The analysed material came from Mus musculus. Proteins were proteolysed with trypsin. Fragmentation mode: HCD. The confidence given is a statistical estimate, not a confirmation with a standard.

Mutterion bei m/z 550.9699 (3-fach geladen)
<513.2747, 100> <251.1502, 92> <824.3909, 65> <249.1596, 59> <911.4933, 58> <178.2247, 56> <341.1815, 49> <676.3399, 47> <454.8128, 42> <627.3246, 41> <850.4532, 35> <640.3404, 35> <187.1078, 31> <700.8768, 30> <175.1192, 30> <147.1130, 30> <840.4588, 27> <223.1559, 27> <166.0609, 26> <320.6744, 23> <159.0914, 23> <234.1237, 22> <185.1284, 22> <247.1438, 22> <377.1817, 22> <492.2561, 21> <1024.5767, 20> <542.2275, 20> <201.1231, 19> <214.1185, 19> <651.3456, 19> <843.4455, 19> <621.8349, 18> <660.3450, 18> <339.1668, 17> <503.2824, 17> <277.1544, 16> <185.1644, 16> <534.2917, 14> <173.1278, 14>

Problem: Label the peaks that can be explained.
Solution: 147.1130 is y1 | 503.2824 is y4 | 640.3404 is y5 | 320.6744 is y5++ | 840.4588 is y7 | 911.4933 is y8 | 1024.5767 is y9 | 651.3456 is y11++ | 700.8768 is y12++ | 513.2747 is y13+++ | 251.1502 is b2 | 627.3246 is b5 | 223.1559 is a2 | 377.1817 is VNY internal

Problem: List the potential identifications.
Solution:
1. IHVNYLASLHLQDK - 0.99